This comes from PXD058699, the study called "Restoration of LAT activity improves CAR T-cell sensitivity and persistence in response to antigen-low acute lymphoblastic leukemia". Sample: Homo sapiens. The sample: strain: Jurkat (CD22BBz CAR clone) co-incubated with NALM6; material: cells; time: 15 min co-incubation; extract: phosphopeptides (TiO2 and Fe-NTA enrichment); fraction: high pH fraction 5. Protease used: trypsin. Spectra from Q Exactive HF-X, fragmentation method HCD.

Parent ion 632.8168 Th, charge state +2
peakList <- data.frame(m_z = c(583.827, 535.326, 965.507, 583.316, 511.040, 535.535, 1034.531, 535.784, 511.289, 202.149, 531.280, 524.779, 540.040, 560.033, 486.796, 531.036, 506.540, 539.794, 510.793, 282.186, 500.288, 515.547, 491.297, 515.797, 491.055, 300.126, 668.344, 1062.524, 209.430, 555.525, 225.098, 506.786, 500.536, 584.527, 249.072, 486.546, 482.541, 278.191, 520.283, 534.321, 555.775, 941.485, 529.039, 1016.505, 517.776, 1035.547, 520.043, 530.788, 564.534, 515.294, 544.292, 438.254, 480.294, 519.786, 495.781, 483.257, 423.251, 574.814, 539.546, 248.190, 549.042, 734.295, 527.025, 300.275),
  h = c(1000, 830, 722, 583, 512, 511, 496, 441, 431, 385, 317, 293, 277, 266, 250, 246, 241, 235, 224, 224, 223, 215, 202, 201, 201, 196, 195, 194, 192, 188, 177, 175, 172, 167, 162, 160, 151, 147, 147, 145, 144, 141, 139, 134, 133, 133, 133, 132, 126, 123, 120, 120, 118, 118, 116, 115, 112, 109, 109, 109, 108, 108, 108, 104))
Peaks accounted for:
202.149: b2-H3PO4
300.126: b2
438.254: y4
483.257: y9(2+)
517.776: y10-H3PO4(2+)
583.827: prec-H3PO4(2+)
668.344: y6
965.507: y9
1016.505: b10-H3PO4
1034.531: y10-H3PO4
Candidate: K(+4.03)S(+79.97)PSLTEASEK(+4.03) (confident, 99%)
PTMs: a SILAC label on K1, phosphorylation on S2 and a SILAC label on K11
Molecular formula: C49H78[2H]8N13O23P
Intensity explained: 23%
Organism: Homo sapiens
Observed mass: 1263.619 Da
Order taken from the database: K1-S2, P3-L5, T6-E7, A8-K11